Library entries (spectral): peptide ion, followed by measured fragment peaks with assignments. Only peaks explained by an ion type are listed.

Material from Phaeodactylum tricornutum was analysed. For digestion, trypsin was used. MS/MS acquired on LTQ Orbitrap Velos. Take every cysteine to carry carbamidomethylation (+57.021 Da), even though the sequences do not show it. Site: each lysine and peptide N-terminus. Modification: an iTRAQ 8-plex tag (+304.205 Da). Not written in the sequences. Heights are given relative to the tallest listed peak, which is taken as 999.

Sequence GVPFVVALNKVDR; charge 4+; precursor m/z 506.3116
175.119; 116 [y1+] / 217.133; 136 [int(PF-CO)] / 245.128; 160 [int(PF)]
305.209; 38 [cleaved tag] / 344.197; 71 [int(VPF)] / 362.231; 298 [b1+]
389.214; 33 [y3+] / 402.750; 36 [y4-NH3++] / 433.304; 197 [a2+]
461.299; 774 [b2+] / 468.281; 109 [y5++] / 521.315; 223 [y11+++]
524.822; 335 [y6++] / 560.340; 707 [y7++] / 609.875; 999 [y8++]
659.409; 652 [y9++] / 677.422; 36 [a4+] / 705.420; 419 [b4+]
732.944; 331 [y10++] / 781.470; 137 [y11++] / 804.486; 164 [b5+]
Confidence: 0.99